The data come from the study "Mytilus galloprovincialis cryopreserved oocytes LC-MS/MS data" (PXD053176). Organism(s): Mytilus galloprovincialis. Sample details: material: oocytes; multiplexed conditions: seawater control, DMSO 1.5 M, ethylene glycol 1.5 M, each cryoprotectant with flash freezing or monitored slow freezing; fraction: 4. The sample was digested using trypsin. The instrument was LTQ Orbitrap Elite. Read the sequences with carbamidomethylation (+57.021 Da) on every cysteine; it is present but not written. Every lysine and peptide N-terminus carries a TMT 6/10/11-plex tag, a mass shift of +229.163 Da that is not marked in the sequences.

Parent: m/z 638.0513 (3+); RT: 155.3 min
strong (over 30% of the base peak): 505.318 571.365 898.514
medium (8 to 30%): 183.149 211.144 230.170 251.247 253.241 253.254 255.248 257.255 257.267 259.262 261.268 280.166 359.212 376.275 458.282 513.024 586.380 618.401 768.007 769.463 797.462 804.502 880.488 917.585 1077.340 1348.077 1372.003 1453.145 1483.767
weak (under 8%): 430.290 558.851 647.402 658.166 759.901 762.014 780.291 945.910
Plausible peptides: {"EVLPETPLSVIEK": "99%"}
Modifications: only the fixed ones | Molecular formula: C82[13C]8H152N16[15N]2O26 | Mass error: -0.7 ppm | Bonds covered: 10 of 12 | Observed mass: 1911.132 Da | Stretches of unproven order: P4-E5, S9-V10
Peaks accounted for: {"b3": 571.365, "y2": 505.318, "b6": 898.514, "b5": 797.462, "b2": 458.282, "y3": 618.401, "b1": 359.212, "y5": 804.502, "internal LP-CO": 183.149, "y1": 376.275, "tag ion": 230.170, "a5": 769.463, "y6": 917.585, "internal LP": 211.144, "a2": 430.290}